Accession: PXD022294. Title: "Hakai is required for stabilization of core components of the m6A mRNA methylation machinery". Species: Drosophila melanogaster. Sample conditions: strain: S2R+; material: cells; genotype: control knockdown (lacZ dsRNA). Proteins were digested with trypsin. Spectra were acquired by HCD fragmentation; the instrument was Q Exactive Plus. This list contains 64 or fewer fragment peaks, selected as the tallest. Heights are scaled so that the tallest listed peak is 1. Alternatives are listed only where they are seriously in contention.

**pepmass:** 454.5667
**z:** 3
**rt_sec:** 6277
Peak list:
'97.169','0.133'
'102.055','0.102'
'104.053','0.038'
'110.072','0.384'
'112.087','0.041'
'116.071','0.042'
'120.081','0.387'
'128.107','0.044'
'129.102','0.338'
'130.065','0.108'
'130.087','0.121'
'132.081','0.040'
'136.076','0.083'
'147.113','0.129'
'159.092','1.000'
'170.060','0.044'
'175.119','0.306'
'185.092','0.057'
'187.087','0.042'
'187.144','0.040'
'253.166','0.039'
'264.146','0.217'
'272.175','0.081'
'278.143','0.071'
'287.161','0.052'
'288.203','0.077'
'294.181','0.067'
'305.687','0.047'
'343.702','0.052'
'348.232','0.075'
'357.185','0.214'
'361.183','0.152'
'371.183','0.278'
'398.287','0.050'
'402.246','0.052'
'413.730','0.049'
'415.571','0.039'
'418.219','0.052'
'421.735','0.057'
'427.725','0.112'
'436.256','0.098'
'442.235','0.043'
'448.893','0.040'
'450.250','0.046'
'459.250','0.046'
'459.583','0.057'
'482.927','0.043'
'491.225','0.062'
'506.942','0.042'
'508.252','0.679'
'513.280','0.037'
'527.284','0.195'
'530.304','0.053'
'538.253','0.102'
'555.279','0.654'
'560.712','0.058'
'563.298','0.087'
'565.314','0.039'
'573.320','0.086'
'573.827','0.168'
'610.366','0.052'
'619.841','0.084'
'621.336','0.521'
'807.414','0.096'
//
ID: FRNHWLFGER, 99%
Mods: none; Calculated mass: 1360.6789 Da
Assignments: immonium E = 102.055, immonium H = 110.072, immonium R-NH3 = 112.087, immonium F = 120.081, immonium W = 159.092, y1 = 175.119, b4 2+ = 278.143, y3 = 361.183, b5 2+ = 371.183, b3 = 418.219, b6 2+ = 427.725, precursor-NH3 3+ = 448.893, y4-NH3 = 491.225, y4 = 508.252, a4 = 527.284, b4-NH3 = 538.253, b4 = 555.279, y5 = 621.336, y6 = 807.414